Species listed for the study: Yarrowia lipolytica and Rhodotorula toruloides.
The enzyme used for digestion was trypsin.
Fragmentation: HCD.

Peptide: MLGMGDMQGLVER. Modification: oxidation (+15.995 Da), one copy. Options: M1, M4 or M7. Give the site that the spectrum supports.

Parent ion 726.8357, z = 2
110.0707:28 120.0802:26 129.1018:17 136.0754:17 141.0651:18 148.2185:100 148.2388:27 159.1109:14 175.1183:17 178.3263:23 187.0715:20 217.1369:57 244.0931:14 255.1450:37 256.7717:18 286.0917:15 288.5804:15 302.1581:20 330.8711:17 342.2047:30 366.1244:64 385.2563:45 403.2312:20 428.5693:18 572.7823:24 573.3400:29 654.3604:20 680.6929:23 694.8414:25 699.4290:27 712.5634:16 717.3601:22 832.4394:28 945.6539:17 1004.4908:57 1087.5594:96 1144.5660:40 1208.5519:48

Site: M4. Peptide: MLGM[Oxidation]GDMQGLVER. b3 at 302.1581 and y11 at 1208.5519 can be matched with the modification on M4, but not with it on M1. The ions y7 at 832.4394 and y9 at 1004.4908 fit M4 and not M7.

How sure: 0.99
Assignments:
  175.12 y1
  217.14 a2
  302.16 b3
  342.20 internal LVE
  403.23 y3
  573.34 y5
  694.84 prec-CH4SO²⁺
  832.44 y7
  1004.49 y9
  1208.55 y11